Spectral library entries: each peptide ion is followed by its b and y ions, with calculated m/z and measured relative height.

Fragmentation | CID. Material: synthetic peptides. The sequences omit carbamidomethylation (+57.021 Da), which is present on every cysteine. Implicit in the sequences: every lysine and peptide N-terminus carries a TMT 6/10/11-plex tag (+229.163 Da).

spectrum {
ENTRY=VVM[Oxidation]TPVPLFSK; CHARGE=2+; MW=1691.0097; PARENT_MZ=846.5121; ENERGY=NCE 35
ProductMz Rel. Int. Annotation
  329.239      3300        b1
  376.276      1400        y1
  410.760       200    y5(2+)
  428.307      3501        b2
  463.308      2099        y2
  559.345       100    y8(2+)
  575.342      1999        b3
  610.376      1800        y3
  632.862       400    y9(2+)
  676.390      3401        b4
  723.460       500        y4
  773.443       100        b5
  820.513      9599        y5
  872.511      3300        b6
  919.581       400        y6
 1016.634      9999        y7
 1082.648       800        b8
 1117.682      3100        y8
 1229.717      1000        b9
 1264.717      1899        y9
 1316.749       500       b10
 1363.786      2400       y10
}

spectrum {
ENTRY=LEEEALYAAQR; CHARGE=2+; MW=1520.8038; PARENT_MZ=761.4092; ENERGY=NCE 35
ProductMz Rel. Int. Annotation
  303.178       300        y2
  343.254      2400        b1
  374.215       500        y3
  445.252      1300        y4
  472.297      4199        b2
  601.339      3601        b3
  608.315      2400        y5
  721.399      1899        y6
  730.382      6201        b4
  792.436      5800        y7
  801.419      6601        b5
  914.503      9999        b6
  921.479      4699        y8
 1050.521      5800        y9
 1077.567      4399        b7
 1148.604      3999        b8
 1179.564      5698       y10
 1219.641      2400        b9
 1347.699      2099       b10
}

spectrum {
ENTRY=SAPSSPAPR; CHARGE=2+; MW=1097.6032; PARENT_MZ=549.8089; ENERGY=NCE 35
ProductMz Rel. Int. Annotation
  175.119      1300        y1
  272.172      1200        y2
  307.666       200    y6(2+)
  317.202      3401        b1
  388.239      6498        b2
  391.711       100    y8(2+)
  440.262      2099        y4
  485.292       500        b3
  527.294      4699        y5
  572.324      1200        b4
  614.326       600        y6
  659.356      4299        b5
  711.378      9999        y7
  756.409       100        b6
  782.416      4199        y8
  827.446      7597        b7
  924.499      1200        b8
}

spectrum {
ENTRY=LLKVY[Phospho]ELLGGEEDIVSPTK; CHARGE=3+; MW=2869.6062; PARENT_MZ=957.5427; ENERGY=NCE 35
ProductMz Rel. Int. Annotation
  343.254      1000        b1
  376.276      2500        y1
  407.302       200    b3(2+)
  437.284       100    y6(2+)
  456.338      1300        b2
  477.323       400        y2
  559.319       200    y8(2+)
  574.376      4099        y3
  578.351       300    b5(2+)
  623.840       200    y9(2+)
  642.872       600    b6(2+)
  652.351       600   y10(2+)
  661.408      7099        y4
  699.414      2900    b7(2+)
  737.404       700   y12(2+)
  755.956      4499    b8(2+)
  760.477      5200        y5
  784.467      1700    b9(2+)
  793.946       400   y13(2+)
  812.978      1100   b10(2+)
  813.596      1899        b3
  858.467       800   y14(2+)
  873.561      2900        y6
  877.499      3999   b11(2+)
  912.665      2199        b4
  942.020      2800   b12(2+)
  988.588      1300        y7
  999.534      9501   b13(2+)
 1029.516       100   y16(2+)
 1056.076      9999   b14(2+)
 1105.610      9599   b15(2+)
 1117.630      1300        y8
 1149.126      1000   b16(2+)
 1155.694       200        b5
 1197.652       400   b17(2+)
 1208.145       300   y17(2+)
 1246.673       400        y9
 1264.687       600   y18(2+)
 1284.737       400        b6
 1303.694       400       y10
 1360.716      1600       y11
 1397.821       300        b7
 1473.800       300       y12
 1510.905       500        b8
 1586.884       100       y13
 1624.948       100       b10
 1753.991       100       b11
 1998.060       200       b13
}

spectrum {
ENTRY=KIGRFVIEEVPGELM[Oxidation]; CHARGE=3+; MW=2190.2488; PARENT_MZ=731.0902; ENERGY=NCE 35
ProductMz Rel. Int. Annotation
  279.137       200        y2
  562.254      2500        y5
  580.389       100    b6(2+)
  636.931       200    b7(2+)
  661.323       100        y6
  701.453       300    b8(2+)
  765.974      3200    b9(2+)
  815.508      9999   b10(2+)
  892.545       400   b12(2+)
  957.067      3798   b13(2+)
 1013.609      3000   b14(2+)
}

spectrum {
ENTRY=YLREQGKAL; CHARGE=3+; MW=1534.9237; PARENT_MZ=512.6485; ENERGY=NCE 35
ProductMz Rel. Int. Annotation
  203.139       843        y2
  331.713      5180    b3(2+)
  373.242       482    y5(2+)
  393.234      3252        b1
  396.234      3613    b4(2+)
  437.763       482    y6(2+)
  460.264      3977    b5(2+)
  488.774       723    b6(2+)
  506.318      9999        b2
  515.814       241    y7(2+)
  560.397      1806        y3
  572.356      4577    y8(2+)
  617.418      7470        y4
  662.419       482        b3
  667.403       602    b7(2+)
  702.922       964    b8(2+)
  745.477      3012        y5
  791.461       602        b4
  874.520      1927        y6
  919.520       120        b5
  976.541       361        b6
}

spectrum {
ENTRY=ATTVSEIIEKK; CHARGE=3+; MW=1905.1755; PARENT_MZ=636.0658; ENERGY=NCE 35
ProductMz Rel. Int. Annotation
  188.642       312    y1(2+)
  301.207      1979        b1
  367.270      7914    y2(2+)
  376.276      5102        y1
  402.255      1354        b2
  431.792      4375    y3(2+)
  488.334      4582    y4(2+)
  503.303      1979        b3
  544.876      9272    y5(2+)
  602.371      3542        b4
  609.397      1666    y6(2+)
  652.913      3957    y7(2+)
  689.403      1666        b5
  702.447      3125    y8(2+)
  733.534      1875        y2
  752.971      4375    y9(2+)
  765.961      7499   b10(2+)
  803.495      9999   y10(2+)
  818.446      6562        b6
  862.576      3855        y3
  931.530      2812        b7
  975.660      2605        y4
 1044.614      2084        b8
 1088.744       312        y5
 1173.656      1979        b9
 1217.787       104        y6
 1304.819       521        y7
}

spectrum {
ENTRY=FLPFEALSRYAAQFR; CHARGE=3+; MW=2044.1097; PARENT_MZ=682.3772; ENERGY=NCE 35
ProductMz Rel. Int. Annotation
  322.187       200        y2
  377.239      1500        b1
  378.195       400    y6(2+)
  450.246       300        y3
  456.246       100    y7(2+)
  490.323      2900        b2
  499.762       200    y8(2+)
  521.283       700        y4
  556.304       200    y9(2+)
  587.375       300        b3
  592.320      9999        y5
  645.874      1000    b9(2+)
  656.344       100   y11(2+)
  727.406       200   b10(2+)
  729.878       100   y12(2+)
  734.444       900        b4
  755.383      1899        y6
  762.924      1400   b11(2+)
  778.404      3300   y13(2+)
  798.443      1600   b12(2+)
  834.946      2199   y14(2+)
  862.472      3899   b13(2+)
  863.486      4499        b5
  934.524      1300        b6
  936.006      1899   b14(2+)
 1047.608       300        b7
 1134.640       100        b8
}

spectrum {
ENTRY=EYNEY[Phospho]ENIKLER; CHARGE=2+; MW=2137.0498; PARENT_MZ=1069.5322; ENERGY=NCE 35
ProductMz Rel. Int. Annotation
  304.162       200        y2
  359.213      2800        b1
  417.246      2099        y3
  501.319       100    y6(2+)
  522.276      3100        b2
  636.319      4099        b3
  687.355       200    y8(2+)
  751.876       300    y9(2+)
  765.362      7099        b4
  774.503      5898        y4
  808.898       500   y10(2+)
  861.413      1600    b9(2+)
  887.588      2400        y5
  890.429      8300   y11(2+)
  917.955      1400   b10(2+)
  982.476      7699   b11(2+)
 1001.630      9999        y6
 1008.391      2600        b5
 1130.673      2099        y7
 1137.434      4199        b6
 1251.477      2400        b7
 1364.561      3601        b8
 1373.703      3899        y8
 1502.745      1600        y9
 1616.788      2800       y10
 1721.819      2600        b9
 1779.852      3200       y11
 1834.903      1000       b10
 1963.945      3899       b11
}

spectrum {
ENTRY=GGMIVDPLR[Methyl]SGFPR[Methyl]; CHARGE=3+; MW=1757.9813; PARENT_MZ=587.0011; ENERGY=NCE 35
ProductMz Rel. Int. Annotation
  475.254       200        b3
  479.285      9999    y8(2+)
  577.309       200        y5
  687.406       100        b5
  737.408       200   b12(2+)
  802.433      3701        b6
}